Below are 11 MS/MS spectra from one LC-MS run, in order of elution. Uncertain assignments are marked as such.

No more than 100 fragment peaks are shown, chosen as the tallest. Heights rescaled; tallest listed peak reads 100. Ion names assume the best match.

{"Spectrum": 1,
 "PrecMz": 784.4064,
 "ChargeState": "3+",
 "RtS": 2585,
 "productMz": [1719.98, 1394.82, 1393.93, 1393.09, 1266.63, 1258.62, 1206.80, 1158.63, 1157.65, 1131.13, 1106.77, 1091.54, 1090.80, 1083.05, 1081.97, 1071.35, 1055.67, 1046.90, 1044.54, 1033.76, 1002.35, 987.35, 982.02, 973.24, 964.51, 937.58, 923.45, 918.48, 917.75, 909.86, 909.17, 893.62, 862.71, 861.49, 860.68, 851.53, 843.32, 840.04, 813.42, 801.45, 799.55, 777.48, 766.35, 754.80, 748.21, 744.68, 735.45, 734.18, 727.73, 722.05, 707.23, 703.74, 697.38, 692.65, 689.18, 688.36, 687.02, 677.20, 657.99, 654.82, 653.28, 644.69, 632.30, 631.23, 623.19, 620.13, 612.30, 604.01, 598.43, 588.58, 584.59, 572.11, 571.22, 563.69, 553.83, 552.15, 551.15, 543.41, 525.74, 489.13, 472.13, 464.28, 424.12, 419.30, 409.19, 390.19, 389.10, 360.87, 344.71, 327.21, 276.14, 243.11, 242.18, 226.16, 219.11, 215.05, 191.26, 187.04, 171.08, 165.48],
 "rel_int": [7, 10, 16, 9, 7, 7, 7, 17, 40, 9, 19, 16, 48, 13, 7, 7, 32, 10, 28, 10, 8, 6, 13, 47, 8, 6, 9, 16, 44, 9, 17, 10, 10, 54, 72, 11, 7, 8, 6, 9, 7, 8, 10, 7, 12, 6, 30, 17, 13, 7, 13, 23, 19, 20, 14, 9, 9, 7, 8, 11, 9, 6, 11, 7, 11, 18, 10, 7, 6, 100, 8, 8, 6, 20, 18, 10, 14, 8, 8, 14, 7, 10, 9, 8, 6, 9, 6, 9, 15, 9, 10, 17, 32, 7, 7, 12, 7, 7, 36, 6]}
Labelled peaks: 171.08 (b2), 242.18 (b3), 276.14 (y5^2), 344.71 (y6^2), 389.10 (b4), 409.19 (y3), 588.58 (b11-H2O^2), 612.30 (y16^3), 631.23 (b6), 654.82 (y17^3), 688.36 (y6), 697.38 (y12^2), 703.74 (y18^3), 727.73 (y19^3), 748.21 (y13^2), 801.45 (y7), 851.53 (y15-H2O^2), 860.68 (y15^2), 917.75 (y16^2), 1044.54 (y9), 1090.80 (y19^2), 1131.13 (y20-H2O^2), 1157.65 (y10), 1158.63 (y10 13C), 1719.98 (y15)
Peptide call: AVAFQNPQTHVIENLHAAAYR at M+1 0.35; or AVAFQN[Deamidated]PQTHVIENLHAAAYR 0.35; or AVAFQ[Deamidated]NPQTHVIENLHAAAYR 0.10; or AVAFQNPQ[Deamidated]THVIENLHAAAYR 0.05

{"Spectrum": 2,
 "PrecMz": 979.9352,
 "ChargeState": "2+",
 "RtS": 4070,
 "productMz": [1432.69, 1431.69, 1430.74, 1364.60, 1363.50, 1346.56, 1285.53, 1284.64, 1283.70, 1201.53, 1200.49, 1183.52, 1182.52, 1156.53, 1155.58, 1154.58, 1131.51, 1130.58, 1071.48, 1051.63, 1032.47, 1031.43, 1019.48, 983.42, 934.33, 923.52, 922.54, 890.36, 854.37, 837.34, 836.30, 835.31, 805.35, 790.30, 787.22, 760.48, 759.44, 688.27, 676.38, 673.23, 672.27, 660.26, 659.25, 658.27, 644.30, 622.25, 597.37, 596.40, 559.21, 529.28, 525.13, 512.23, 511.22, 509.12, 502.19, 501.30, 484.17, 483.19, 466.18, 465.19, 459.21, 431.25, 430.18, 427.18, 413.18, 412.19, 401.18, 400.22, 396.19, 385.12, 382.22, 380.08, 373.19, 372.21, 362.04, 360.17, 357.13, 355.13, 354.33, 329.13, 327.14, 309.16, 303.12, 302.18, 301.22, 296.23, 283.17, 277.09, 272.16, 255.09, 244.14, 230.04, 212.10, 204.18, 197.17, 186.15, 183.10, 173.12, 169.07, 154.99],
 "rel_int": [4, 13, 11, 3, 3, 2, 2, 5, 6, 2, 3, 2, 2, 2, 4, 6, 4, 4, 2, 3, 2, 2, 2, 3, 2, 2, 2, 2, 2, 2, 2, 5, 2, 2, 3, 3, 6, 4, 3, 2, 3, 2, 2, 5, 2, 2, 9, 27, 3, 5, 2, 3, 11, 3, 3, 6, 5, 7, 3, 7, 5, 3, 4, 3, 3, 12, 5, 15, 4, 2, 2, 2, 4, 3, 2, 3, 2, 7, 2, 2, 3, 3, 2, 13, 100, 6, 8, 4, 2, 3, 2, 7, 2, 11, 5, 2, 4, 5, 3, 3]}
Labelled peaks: 173.12 (a2), 183.10 (b2-H2O), 186.15 (y2-H2O), 204.18 (y2), 283.17 (y3-H2O), 301.22 (y3), 355.13 (b4-H2O), 373.19 (b4), 400.22 (y4), 401.18 (y4 13C), 412.19 (b5-H2O), 430.18 (b5), 501.30 (a6), 511.22 (b6-H2O), 529.28 (b6), 596.40 (y6), 597.37 (y6 13C), 658.27 (b7-H2O), 676.38 (b7), 759.44 (y7), 760.48 (y7 13C), 805.35 (b8), 890.36 (b9-H2O), 922.54 (y8), 1051.63 (y9), 1154.58 (y10), 1155.58 (y10 13C), 1182.52 (b11-H2O), 1183.52 (b11-H2O 13C), 1200.49 (b11), 1201.53 (b11 13C), 1283.70 (y11), 1284.64 (y11 13C), 1363.50 (b12), 1364.60 (b12 13C), 1430.74 (y12), 1431.69 (y12 13C)
Peptide call: EAGDGVFECEYYPVVPGK 0.90

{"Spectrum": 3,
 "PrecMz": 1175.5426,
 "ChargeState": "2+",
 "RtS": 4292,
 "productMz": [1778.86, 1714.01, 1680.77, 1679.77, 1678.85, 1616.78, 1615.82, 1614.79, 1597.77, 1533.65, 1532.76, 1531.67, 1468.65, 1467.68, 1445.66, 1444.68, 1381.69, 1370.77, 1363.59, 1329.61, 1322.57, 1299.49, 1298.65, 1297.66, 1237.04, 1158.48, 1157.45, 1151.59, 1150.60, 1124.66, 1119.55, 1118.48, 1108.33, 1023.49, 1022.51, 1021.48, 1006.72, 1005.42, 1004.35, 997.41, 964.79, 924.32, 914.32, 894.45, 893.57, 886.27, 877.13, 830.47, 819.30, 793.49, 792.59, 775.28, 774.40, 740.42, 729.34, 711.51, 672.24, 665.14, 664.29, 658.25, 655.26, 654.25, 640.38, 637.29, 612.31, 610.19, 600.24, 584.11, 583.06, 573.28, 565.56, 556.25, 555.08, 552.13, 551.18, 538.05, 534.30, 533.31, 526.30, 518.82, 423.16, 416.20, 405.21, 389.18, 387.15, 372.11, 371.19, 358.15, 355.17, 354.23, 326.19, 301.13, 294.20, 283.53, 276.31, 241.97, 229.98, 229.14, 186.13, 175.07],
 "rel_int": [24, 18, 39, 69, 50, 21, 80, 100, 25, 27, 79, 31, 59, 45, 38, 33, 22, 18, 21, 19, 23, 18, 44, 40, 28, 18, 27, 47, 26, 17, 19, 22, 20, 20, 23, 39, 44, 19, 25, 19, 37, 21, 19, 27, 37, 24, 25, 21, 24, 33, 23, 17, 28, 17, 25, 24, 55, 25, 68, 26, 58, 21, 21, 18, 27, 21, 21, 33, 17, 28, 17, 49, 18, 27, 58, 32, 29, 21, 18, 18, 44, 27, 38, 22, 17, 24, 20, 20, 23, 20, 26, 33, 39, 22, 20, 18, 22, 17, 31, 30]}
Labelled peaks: 186.13 (b3), 229.14 (a4), 294.20 (y2), 354.23 (b5-H2O), 355.17 (b5-NH3), 372.11 (b5), 423.16 (y3), 533.31 (y4-H2O), 534.30 (y4-NH3), 551.18 (y4), 552.13 (y4 13C), 555.08 (b7-H2O), 556.25 (b7-NH3), 573.28 (b7), 654.25 (b8-H2O), 655.26 (b8-NH3), 664.29 (y5), 665.14 (y5 13C), 672.24 (b8), 774.40 (y6-H2O), 775.28 (y6-H2O 13C), 792.59 (y6), 819.30 (b9), 893.57 (y7), 894.45 (y7 13C), 1021.48 (y8), 1022.51 (y8 13C), 1150.60 (y9), 1297.66 (y10), 1329.61 (b13), 1444.68 (y11), 1531.67 (y12), 1678.85 (y13)
Peptide call: AGGAN[Deamidated]SNVFSM[Oxidation]FEQTQIQEFK 0.75; or AGGANSN[Deamidated]VFSM[Oxidation]FEQTQIQEFK 0.15; or none of these 0.10
The doubt is over which residue is modified.

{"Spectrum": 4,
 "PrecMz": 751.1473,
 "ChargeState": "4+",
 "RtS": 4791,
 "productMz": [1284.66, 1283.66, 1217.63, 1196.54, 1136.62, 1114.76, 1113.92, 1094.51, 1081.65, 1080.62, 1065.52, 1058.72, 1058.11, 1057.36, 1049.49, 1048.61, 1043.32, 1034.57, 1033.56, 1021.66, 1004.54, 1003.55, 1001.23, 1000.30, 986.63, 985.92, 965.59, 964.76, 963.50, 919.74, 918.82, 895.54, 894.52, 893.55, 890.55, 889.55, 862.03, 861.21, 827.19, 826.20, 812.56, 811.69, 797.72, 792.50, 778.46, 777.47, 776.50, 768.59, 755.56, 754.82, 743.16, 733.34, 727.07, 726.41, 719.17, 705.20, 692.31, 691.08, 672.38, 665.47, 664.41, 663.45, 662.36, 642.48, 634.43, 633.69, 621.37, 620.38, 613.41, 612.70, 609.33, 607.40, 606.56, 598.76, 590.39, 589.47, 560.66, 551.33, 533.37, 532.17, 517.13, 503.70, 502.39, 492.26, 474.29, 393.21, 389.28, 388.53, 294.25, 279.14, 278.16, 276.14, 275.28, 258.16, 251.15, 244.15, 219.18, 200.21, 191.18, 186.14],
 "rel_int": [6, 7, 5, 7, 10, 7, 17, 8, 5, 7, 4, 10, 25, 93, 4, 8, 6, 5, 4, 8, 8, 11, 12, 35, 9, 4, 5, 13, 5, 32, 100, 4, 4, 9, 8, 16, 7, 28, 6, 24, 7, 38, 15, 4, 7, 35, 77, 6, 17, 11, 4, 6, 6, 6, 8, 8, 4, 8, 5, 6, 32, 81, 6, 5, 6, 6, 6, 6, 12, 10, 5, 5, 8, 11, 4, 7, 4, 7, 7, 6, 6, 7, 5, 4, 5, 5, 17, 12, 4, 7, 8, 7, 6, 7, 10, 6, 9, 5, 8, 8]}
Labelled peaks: 186.14 (b2), 258.16 (y2-NH3), 275.28 (y2), 612.70 (b17^3), 620.38 (b6), 663.45 (y5), 664.41 (y5 13C), 691.08 (b12^2 or y11^2), 726.41 (b13^2), 754.82 (b14^2), 776.50 (y6), 777.47 (y6 13C), 811.69 (y14^2 or b15^2), 861.21 (b16^2), 889.55 (y7), 890.55 (y7 13C), 918.82 (b17^2), 986.63 (y8-NH3), 1000.30 (b18^2), 1003.55 (y8), 1004.54 (y8 13C), 1057.36 (b19^2), 1080.62 (b10), 1081.65 (b10 13C), 1113.92 (b20^2), 1217.63 (b11)
Peptide call: GKPEAHFSLIHYAGIVDYNIIGW[Dioxidation]LQK 0.90

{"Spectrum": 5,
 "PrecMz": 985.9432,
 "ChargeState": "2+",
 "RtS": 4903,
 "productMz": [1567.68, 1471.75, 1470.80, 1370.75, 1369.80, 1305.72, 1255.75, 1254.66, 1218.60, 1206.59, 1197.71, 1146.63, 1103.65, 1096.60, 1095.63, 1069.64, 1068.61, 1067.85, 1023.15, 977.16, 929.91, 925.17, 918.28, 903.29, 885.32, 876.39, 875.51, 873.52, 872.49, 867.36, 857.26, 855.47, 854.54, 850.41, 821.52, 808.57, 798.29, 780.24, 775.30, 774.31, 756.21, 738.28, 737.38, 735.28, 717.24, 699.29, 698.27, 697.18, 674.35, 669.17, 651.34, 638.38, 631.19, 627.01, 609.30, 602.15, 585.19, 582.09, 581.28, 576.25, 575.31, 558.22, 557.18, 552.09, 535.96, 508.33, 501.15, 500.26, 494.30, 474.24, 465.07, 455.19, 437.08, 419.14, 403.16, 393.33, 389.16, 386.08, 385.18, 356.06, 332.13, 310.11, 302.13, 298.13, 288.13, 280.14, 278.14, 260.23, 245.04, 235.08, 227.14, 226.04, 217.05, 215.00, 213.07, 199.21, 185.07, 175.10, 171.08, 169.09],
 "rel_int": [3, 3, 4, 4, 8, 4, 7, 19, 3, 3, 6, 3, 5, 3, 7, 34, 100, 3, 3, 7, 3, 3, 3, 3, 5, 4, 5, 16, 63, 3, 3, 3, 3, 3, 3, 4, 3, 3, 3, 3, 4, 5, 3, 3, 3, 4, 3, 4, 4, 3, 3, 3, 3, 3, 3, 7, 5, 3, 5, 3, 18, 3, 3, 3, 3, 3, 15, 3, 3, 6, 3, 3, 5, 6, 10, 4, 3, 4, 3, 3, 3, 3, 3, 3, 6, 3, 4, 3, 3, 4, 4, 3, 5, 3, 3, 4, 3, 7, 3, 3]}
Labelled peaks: 175.10 (y1), 217.05 (b2-H2O), 235.08 (b2), 288.13 (y2), 386.08 (b3), 474.24 (y3), 501.15 (b4), 575.31 (y4), 576.25 (y4 13C), 602.15 (b5), 674.35 (y5), 717.24 (b6), 756.21 (b7-H2O), 774.31 (b7), 854.54 (y7-H2O), 872.49 (y7), 873.52 (y7 13C), 885.32 (b8-H2O), 903.29 (b8), 1068.61 (y9), 1069.64 (y9 13C), 1197.71 (y10), 1254.66 (y11), 1255.75 (y11 13C), 1470.80 (y13), 1471.75 (y13 13C), 1567.68 (y14-H2O)
Peptide call: FSC[+47.9847]DTDGEPVPTVTWLR 0.40; or none of these 0.60

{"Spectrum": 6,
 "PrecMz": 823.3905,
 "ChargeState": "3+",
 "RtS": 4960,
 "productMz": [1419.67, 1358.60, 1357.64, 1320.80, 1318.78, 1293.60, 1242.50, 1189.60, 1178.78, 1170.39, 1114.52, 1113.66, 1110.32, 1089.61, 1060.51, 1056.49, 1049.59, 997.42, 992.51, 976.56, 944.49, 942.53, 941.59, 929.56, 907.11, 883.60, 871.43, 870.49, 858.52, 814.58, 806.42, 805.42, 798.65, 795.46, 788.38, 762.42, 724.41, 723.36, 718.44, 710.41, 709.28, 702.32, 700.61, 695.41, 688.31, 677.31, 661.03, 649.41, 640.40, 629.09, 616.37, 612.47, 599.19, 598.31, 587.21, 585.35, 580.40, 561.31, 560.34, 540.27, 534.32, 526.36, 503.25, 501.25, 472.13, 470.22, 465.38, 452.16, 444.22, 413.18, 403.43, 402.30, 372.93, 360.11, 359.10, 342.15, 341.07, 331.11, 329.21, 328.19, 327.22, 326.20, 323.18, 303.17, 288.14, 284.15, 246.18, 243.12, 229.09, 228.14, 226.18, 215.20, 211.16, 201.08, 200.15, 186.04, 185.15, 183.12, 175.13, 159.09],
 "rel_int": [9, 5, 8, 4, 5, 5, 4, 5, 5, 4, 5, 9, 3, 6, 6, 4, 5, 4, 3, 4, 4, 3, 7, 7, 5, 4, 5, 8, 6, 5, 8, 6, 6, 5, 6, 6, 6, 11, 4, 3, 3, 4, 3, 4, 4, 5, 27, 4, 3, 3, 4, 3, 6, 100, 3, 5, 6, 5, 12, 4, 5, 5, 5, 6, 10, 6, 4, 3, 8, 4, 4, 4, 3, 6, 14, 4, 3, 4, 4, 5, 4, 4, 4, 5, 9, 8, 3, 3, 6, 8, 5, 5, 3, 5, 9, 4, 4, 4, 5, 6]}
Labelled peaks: 159.09 (immonium W), 175.13 (y1), 288.14 (b3), 303.17 (y2), 359.10 (b4), 402.30 (y3), 472.13 (b5), 503.25 (y4), 560.34 (y5), 561.31 (y5 13C), 585.35 (b6), 723.36 (y6), 724.41 (y6 13C), 870.49 (y7), 871.43 (y7 13C), 1056.49 (y8), 1113.66 (y9), 1114.52 (y9 13C), 1242.50 (y10), 1357.64 (y11), 1358.60 (y11 13C)
Peptide call: DGDAIINVQAIDEGWM[Oxidation]YGTVQR at M+1 0.99

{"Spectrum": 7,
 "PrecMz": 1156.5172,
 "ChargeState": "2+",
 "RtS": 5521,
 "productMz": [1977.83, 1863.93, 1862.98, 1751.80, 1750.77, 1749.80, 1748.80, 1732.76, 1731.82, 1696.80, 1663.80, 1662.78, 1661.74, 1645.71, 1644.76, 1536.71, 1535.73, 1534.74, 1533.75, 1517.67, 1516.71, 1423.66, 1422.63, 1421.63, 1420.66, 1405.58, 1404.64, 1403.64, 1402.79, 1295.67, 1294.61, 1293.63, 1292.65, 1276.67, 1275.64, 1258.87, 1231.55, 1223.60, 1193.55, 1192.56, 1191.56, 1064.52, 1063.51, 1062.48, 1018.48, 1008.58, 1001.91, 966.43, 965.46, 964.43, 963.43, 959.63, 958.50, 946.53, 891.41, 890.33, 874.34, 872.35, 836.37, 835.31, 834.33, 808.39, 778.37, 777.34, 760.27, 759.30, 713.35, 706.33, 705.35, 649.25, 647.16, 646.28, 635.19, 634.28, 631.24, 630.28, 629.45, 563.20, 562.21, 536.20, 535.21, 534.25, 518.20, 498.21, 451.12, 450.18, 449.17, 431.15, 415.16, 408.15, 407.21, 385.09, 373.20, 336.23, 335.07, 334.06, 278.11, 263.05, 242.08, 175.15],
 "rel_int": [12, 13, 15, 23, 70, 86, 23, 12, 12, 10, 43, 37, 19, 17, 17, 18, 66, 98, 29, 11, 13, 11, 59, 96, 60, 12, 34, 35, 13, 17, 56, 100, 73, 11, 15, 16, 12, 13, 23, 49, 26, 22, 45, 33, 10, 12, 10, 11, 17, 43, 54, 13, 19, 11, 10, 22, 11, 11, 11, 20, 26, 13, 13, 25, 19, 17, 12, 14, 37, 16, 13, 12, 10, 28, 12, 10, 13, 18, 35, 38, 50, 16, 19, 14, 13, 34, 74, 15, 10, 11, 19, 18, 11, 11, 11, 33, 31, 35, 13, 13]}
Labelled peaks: 175.15 (y1), 263.05 (b2), 278.11 (y2), 334.06 (b3), 407.21 (y3), 431.15 (b4-H2O), 449.17 (b4), 518.20 (y4-NH3), 534.25 (a5), 535.21 (y4), 562.21 (b5), 631.24 (b6-H2O), 634.28 (y5), 635.19 (y5 13C), 649.25 (b6), 705.35 (y6), 706.33 (y6 13C), 759.30 (b7-H2O), 760.27 (b7-NH3), 777.34 (b7), 778.37 (b7 13C), 834.33 (y7), 872.35 (b8-H2O), 890.33 (b8), 891.41 (b8 13C), 963.43 (y8), 1018.48 (b9), 1062.48 (y9), 1191.56 (y10), 1231.55 (b11-NH3), 1292.65 (y11), 1403.64 (y12-NH3), 1404.64 (y12-NH3 13C), 1420.66 (y12), 1516.71 (y13-NH3), 1517.67 (y13-NH3 13C), 1533.75 (y13), 1644.76 (y14-NH3), 1645.71 (y14-NH3 13C), 1661.74 (y14), 1731.82 (y15-NH3), 1732.76 (y15-NH3 13C), 1748.80 (y15)
Peptide call: M[+15.9949]DADLSQLQTEVEEAVQECR at M+2 0.85; or M[+15.9949]DADLSQLQTEVEEAVQ[+0.9840]ECR at M+1 0.05
A deamidated peptide is hard to tell from a heavier isotope of the unmodified one.

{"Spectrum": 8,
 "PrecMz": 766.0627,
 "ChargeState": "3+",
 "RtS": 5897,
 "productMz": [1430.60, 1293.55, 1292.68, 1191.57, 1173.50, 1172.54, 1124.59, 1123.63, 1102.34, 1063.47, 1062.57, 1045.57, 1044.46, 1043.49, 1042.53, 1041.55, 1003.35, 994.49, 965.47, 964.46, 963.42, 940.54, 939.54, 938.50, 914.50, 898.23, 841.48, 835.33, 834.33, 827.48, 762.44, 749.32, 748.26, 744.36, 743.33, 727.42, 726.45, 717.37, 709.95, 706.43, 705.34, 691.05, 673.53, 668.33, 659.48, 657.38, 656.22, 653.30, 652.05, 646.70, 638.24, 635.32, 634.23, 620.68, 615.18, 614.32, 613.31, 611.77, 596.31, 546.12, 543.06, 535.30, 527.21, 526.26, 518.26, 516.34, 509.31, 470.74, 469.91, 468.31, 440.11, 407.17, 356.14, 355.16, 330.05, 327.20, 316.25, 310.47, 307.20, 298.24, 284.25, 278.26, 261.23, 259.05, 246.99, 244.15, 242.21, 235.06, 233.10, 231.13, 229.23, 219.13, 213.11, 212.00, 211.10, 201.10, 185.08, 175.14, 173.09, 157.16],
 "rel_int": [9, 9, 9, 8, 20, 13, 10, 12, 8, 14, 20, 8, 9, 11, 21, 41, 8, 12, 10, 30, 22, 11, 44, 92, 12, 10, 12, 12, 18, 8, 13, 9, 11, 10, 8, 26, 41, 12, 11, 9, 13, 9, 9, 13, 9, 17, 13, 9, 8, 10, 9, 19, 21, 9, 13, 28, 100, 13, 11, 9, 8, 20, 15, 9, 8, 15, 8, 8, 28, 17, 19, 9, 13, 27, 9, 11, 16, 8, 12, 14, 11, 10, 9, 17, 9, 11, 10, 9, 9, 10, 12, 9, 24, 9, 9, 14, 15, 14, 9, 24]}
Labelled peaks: 175.14 (y1), 185.08 (b2), 298.24 (b3), 307.20 (y5^2), 327.20 (a4), 355.16 (b4), 468.31 (b5), 469.91 (y8^2), 516.34 (y4), 596.31 (y5-NH3), 613.31 (y5), 614.32 (y5 13C), 726.45 (y6), 727.42 (y6 13C), 841.48 (y7), 914.50 (y16^2), 938.50 (y8), 939.54 (y8 13C), 994.49 (b10), 1041.55 (y9), 1042.53 (y9 13C), 1123.63 (b11), 1124.59 (b11 13C), 1172.54 (y10), 1430.60 (y12)
Peptide call: AILGLPNSVEEMCPDIPVLER at M+1 0.90

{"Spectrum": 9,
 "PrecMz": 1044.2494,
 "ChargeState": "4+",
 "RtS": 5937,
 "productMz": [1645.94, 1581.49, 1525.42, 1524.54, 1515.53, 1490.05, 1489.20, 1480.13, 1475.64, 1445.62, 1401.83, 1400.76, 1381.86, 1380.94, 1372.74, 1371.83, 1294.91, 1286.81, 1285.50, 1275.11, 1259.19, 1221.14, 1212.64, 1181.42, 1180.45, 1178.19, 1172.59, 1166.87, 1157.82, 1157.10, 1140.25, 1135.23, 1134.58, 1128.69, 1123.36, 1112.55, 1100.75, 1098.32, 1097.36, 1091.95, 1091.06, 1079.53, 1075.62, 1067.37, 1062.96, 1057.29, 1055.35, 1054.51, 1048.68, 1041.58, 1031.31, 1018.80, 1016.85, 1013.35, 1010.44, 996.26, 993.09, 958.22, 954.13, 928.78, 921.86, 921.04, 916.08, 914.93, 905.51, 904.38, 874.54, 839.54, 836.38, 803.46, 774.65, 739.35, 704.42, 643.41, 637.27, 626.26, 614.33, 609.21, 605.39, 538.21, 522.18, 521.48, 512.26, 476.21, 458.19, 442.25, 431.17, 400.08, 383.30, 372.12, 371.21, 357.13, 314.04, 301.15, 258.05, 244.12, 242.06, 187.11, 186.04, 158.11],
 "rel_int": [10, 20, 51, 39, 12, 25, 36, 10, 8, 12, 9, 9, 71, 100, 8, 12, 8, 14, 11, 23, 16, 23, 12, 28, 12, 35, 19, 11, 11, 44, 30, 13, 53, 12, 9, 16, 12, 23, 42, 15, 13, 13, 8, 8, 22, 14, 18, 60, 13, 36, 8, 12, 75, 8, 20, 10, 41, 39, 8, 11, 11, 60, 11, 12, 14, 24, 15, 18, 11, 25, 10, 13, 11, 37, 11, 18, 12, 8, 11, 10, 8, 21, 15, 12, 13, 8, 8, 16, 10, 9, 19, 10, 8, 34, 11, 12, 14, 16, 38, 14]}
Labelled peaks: 158.11 (a2 or y1-NH3), 186.04 (b2), 301.15 (b3), 371.21 (y3-H2O), 476.21 (y4), 521.48 (y9^2), 605.39 (y5), 626.26 (b6-NH3), 643.41 (b6 or y11^2), 704.42 (y6), 739.35 (b7-NH3), 803.46 (y7), 874.54 (y15^2), 904.38 (y8), 905.51 (y8 13C), 921.04 (y24^3), 993.09 (y26^3), 1013.35 (b9), 1041.58 (y9), 1062.96 (y18^2), 1112.55 (y19^2), 1140.25 (y30^3), 1172.59 (y10), 1178.19 (y31^3), 1181.42 (y20^2), 1259.19 (y33^3), 1275.11 (y22^2), 1380.94 (y24^2), 1400.76 (y12), 1401.83 (y12 13C), 1445.62 (y25^2 or b26^2), 1489.20 (y26^2), 1524.54 (y27^2), 1581.49 (y28^2), 1645.94 (y29^2)
Peptide call: NADVNELQEIASEPDSTHVYN[Deamidated]VAEFDLMHTVVESLTR 0.75; or none of these 0.25

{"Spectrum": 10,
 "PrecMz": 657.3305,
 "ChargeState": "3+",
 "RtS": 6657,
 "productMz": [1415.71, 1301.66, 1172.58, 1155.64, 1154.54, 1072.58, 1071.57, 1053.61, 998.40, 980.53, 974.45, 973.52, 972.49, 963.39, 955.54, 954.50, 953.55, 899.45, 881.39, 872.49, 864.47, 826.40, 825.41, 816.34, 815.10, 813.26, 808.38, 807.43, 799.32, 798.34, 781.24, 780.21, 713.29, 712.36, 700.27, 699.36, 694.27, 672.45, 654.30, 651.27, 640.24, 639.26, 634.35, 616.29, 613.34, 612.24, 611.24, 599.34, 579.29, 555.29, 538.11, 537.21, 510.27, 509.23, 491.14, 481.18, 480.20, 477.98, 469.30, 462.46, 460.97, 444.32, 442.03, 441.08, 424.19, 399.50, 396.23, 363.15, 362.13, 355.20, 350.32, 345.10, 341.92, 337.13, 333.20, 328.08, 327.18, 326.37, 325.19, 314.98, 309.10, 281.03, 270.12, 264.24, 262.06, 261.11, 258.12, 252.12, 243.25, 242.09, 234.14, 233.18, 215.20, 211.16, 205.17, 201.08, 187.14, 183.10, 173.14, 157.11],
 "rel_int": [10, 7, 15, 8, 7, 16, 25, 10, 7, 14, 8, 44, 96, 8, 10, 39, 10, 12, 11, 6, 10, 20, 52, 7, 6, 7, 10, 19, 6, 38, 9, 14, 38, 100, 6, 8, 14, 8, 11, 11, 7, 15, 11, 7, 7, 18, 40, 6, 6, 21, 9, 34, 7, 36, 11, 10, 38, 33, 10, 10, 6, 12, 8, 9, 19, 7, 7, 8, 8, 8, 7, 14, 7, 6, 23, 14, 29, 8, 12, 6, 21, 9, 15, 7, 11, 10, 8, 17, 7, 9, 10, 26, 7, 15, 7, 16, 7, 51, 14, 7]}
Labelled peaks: none made
Peptide call: no confident match

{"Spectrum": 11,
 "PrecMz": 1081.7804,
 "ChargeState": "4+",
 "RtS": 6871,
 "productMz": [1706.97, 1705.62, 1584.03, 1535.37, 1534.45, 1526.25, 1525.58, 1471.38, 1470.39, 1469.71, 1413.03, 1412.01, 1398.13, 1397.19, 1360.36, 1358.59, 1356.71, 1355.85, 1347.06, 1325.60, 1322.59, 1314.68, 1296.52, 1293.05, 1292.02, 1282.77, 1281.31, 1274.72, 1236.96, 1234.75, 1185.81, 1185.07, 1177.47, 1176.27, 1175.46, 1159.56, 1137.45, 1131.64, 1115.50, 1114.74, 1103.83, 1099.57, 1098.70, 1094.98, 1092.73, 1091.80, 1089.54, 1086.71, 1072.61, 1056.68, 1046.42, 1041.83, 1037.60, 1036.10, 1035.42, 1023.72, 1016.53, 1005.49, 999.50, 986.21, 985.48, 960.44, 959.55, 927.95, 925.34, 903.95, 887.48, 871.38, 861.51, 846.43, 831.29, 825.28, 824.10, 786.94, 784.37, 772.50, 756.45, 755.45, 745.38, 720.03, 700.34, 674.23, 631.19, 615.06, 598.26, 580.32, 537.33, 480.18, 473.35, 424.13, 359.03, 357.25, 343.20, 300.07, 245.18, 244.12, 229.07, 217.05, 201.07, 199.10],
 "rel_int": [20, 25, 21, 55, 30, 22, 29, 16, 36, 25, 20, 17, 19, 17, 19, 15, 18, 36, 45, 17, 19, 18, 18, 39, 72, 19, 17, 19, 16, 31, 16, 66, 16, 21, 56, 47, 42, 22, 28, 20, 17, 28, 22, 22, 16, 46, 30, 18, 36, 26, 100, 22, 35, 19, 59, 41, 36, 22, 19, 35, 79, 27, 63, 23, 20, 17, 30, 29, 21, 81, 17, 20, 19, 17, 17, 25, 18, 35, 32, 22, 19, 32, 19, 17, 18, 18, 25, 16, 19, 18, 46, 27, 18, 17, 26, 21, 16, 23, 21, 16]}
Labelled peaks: 537.33 (y4), 580.32 (y10^2), 598.26 (b6-NH3), 674.23 (y5), 745.38 (y6), 784.37 (b7-NH3), 824.10 (y14^2), 846.43 (y7), 959.55 (y8), 960.44 (y8 13C), 985.48 (y17^2), 1072.61 (y9), 1091.80 (y19^2), 1137.45 (y30^3), 1159.56 (y10), 1185.07 (y20^2), 1282.77 (y22-H2O^2), 1292.02 (y22^2), 1355.85 (y23^2), 1469.71 (y25^2), 1534.45 (y26^2), 1584.03 (y27^2), 1705.62 (y30^2)
Peptide call: AAPFNNWLDGAVEDLQDVWLVHSVEETQSLLTAHDQFK at M+1 0.80; or AAPFNNWLDGAVEDLQDVWLVHSVEETQ[Deamidated]SLLTAHDQFK 0.05; or none of these 0.15
A deamidated peptide is hard to tell from a heavier isotope of the unmodified one.

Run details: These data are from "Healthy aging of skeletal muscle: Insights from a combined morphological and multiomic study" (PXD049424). The sample was obtained from Homo sapiens. Label-free proteomic profiling of healthy human skeletal muscle biopsies from two groups, to describe molecular differences in muscle under physiological conditions. The proteomes of the two groups were compared as part of a combined morphological, transcriptomic and proteomic study. Experimental condition: material: skeletal muscle biopsy; clinical group: healthy (no neuromuscular disorder); extract: whole tissue protein lysate, tryptic digest. Digested with trypsin. Note that the data were acquired on Orbitrap Fusion Lumos with HCD fragmentation. Fragments were measured at unit resolution, so match them within 0.5 m/z.